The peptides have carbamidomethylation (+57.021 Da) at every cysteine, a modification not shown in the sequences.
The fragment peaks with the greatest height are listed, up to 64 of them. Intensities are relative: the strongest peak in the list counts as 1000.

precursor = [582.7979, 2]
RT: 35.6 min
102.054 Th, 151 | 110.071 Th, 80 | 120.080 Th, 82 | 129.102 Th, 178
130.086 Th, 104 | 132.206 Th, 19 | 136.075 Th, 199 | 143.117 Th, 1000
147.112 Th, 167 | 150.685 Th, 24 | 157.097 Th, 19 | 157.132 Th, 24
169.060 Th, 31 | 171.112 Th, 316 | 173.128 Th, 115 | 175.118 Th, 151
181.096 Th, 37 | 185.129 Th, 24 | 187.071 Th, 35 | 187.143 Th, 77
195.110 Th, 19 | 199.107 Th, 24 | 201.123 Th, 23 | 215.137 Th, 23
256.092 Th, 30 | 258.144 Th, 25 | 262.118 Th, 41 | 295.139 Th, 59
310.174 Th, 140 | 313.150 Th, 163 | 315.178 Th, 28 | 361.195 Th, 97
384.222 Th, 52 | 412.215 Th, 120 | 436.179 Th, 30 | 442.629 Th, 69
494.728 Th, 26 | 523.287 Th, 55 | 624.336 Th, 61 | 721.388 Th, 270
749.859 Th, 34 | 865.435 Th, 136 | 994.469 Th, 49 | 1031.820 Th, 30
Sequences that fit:
  GLEGSPTNVYK (confidence 0.99)
Modified residues: none
Formula: C51H81N13O18
Monoisotopic mass: 1163.5823 Da
Backbone bonds with an ion: 7 of 10
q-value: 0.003
Peptide ends: one end was not made by the enzyme
Order not fixed by the main ion series: G1-L2, G4-S5, N8-V9
Peak assignments: y1 (147.112) | y2 (310.174) | y4 (523.287) | y5 (624.336) | y6 (721.388) | y6^2 (361.195) | y8 (865.435) | y9 (994.469) | b2 (171.112) | y1-18 (129.102) | y1-17 (130.086) | a2 (143.117) | internal-EG-18 (169.060) | internal-PT-18 (181.096) | internal-EG (187.071) | internal-PT (199.107) | internal-PTN-18 (295.139) | internal-PTN (313.150) | internal-PTNV (412.215) | immonium E (102.054) | immonium Y (136.075)

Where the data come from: Experimental condition: material: cell pellet. Protein digestion was performed with trypsin. Mass spectrometer used: Q Exactive.